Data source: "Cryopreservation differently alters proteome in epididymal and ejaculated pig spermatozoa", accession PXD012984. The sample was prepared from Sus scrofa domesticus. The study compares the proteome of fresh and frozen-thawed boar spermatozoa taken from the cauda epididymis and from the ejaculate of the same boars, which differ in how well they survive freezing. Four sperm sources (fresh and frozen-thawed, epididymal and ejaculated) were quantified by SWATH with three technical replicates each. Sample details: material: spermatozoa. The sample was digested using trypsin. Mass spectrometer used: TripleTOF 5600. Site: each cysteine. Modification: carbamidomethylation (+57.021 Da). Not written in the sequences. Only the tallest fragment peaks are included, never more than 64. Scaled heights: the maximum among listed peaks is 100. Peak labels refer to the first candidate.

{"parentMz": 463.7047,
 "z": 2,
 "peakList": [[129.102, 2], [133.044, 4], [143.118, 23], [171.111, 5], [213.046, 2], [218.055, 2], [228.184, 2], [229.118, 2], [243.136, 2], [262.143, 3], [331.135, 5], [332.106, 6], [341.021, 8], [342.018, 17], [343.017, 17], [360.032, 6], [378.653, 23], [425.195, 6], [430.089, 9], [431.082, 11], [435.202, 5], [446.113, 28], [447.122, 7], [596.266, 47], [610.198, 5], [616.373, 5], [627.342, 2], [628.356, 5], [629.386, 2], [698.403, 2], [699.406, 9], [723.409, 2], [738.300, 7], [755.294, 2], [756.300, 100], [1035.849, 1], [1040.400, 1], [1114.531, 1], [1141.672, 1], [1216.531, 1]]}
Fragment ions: y2 = 262.143, y3 = 425.195, y5 = 596.266, y6 = 756.300, y6^2 = 378.653, y7^2 = 435.202, b2 = 171.111, y1-H2O = 129.102, y6-H2O = 738.300, a2 = 143.118, CGN internal = 332.106, imm C(cam) = 133.044
Interpretation: GLCGNYDK [near certain]
Chemical formula: C38H59N11O14S
Error: -1.6 ppm
Backbone bonds with an ion: 5 of 7
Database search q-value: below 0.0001
Order not shown by the fragments: G4-N5, D7-K8